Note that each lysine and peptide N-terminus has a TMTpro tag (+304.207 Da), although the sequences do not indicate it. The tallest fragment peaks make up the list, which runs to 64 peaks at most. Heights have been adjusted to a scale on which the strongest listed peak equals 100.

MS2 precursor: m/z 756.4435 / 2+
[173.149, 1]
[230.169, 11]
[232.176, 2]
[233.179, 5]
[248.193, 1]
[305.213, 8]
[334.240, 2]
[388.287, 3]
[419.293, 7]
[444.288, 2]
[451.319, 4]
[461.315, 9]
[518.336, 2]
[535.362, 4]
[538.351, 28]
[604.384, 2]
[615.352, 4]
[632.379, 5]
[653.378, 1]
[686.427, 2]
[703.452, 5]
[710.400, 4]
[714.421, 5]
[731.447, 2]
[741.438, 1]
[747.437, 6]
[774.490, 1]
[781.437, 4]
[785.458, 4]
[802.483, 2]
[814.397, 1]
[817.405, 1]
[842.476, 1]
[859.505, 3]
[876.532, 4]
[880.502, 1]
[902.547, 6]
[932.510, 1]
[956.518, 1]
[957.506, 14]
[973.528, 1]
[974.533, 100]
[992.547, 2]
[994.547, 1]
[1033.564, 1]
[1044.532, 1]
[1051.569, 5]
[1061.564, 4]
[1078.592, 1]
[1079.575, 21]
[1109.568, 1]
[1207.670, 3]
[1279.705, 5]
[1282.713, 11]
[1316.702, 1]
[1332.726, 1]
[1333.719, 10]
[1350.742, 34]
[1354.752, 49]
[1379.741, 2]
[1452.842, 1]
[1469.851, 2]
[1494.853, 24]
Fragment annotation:
- 305.213: tag ion
- 451.319: y1
- 461.315: b1
- 518.336: b2
- 538.351: y2
- 604.384: a3
- 615.352: b3-NH3
- 632.379: b3
- 653.378: y3
- 703.452: a4
- 710.400: y4
- 714.421: b4-NH3
- 731.447: b4
- 747.437: prec-H2O++
- 774.490: a5
- 781.437: y5
- 785.458: b5-NH3
- 802.483: b5
- 842.476: b6-NH3
- 859.505: b6
- 880.502: y6
- 956.518: b7-H2O
- 957.506: b7-NH3
- 974.533: b7
- 994.547: y7
- 1033.564: y8-H2O
- 1044.532: b8-NH3
- 1051.569: y8
- 1061.564: b8
Possible identities:
#1 RGNVAGDSK (near certain)
Mods: only the fixed ones
Molecular formula: C51[13C]14H112N16[15N]4O20
Precursor error: +0.8 ppm
Share of listed intensity explained: 50%
Organism: Mus musculus
Neutral mass: 1510.872 Da
Order taken from the database: none

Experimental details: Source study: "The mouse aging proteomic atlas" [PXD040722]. The material is from Mus musculus. The proteins were cleaved with trypsin. The spectra were recorded on Orbitrap Fusion Lumos.